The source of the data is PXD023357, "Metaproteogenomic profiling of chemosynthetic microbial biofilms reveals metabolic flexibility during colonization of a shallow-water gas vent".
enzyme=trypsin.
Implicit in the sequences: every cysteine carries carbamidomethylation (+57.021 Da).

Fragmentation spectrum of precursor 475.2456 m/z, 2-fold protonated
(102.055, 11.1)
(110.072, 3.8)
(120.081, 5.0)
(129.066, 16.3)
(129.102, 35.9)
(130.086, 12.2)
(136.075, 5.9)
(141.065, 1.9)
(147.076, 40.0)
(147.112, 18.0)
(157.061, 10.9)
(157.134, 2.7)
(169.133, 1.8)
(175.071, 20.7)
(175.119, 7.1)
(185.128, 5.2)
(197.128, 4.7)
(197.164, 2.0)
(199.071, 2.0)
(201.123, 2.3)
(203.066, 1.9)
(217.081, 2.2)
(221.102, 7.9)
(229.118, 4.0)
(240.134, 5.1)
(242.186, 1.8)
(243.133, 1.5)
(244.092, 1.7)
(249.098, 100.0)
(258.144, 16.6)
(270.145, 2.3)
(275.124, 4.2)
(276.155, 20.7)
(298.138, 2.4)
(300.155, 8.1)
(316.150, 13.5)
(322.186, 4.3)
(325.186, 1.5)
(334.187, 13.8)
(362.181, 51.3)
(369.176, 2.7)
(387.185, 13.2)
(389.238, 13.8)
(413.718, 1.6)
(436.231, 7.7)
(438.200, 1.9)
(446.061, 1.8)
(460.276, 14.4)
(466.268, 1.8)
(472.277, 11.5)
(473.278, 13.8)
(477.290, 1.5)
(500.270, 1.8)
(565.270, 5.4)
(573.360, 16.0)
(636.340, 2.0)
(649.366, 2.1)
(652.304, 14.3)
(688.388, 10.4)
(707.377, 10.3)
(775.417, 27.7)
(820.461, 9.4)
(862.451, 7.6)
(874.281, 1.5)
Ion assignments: y1 +K at 147.11, y2 +E at 276.16, y3 +I at 389.24, y4 +A at 460.28, y5 +L at 573.36, y6 +D at 688.39, y7 +S at 775.42, y8 +S at 862.45, b2 +SS at 175.07, y1-H2O at 129.10, y1-NH3 at 130.09, y2-H2O at 258.14, b2-H2O at 157.06, b3-H2O at 244.09, a2 at 147.08, SDL-H2O internal at 298.14, DLA internal at 300.16, SDL internal at 316.15, SDLA internal at 387.19, Imm-E at 102.06
Suggested sequence: SSSDLAIEK
Match confidence: toss-up, 50%
Runners-up: SSSDLALEK, toss-up, 50%
I/L variants: identical fragment masses.